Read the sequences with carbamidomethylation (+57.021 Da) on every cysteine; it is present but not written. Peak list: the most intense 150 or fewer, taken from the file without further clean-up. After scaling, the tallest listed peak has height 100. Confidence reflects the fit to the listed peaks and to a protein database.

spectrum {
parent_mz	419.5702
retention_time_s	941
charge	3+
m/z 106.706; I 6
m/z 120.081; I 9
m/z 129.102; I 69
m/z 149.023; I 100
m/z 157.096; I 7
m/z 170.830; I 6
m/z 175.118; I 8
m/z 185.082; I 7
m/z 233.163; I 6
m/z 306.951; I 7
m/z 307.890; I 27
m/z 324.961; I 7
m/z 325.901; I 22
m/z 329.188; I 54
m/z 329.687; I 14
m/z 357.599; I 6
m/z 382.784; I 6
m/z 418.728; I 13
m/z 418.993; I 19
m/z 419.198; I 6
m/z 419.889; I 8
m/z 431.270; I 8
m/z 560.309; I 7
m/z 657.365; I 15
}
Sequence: LKGVSDPEQKR 0.90
Modifications: none | Formula: C53H93N17O18 | Theoretical neutral mass: 1255.6884 Da | Share of listed intensity explained: 24% | Bonds covered: 4 of 10 | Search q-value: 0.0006 | Neutral mass: 1255.689 Da
Marked peaks:
ion	m/z
y5++	329.19
y5+	657.37
y5++ iso1	329.69
y3+	431.27
y1+	175.12
y4+	560.31

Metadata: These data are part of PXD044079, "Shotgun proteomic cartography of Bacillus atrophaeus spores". Origin (species): Bacillus atrophaeus ATCC 9372. Digested with trypsin. What were the spectra measured on? Q Exactive HF.